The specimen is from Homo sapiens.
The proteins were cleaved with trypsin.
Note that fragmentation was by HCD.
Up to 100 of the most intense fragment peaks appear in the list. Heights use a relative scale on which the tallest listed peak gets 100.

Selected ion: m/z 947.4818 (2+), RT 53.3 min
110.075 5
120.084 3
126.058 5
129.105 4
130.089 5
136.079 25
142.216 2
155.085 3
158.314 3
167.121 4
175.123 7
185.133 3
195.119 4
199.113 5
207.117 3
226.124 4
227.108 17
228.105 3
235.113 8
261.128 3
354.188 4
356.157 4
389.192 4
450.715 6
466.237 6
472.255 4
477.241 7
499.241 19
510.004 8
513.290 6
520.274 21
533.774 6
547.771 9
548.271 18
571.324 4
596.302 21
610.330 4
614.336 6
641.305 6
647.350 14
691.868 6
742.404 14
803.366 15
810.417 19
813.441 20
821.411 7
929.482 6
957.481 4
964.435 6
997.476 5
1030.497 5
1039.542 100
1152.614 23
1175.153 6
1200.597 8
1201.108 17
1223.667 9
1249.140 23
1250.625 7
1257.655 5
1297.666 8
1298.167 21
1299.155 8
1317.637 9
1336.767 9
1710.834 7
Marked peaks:
614.34 → y6
1152.61 → y11
Interpretation: (+42.01)-GQC(+57.02)VALALPEAQTGPSPR
Assignment confidence: 60%
Close rivals: none found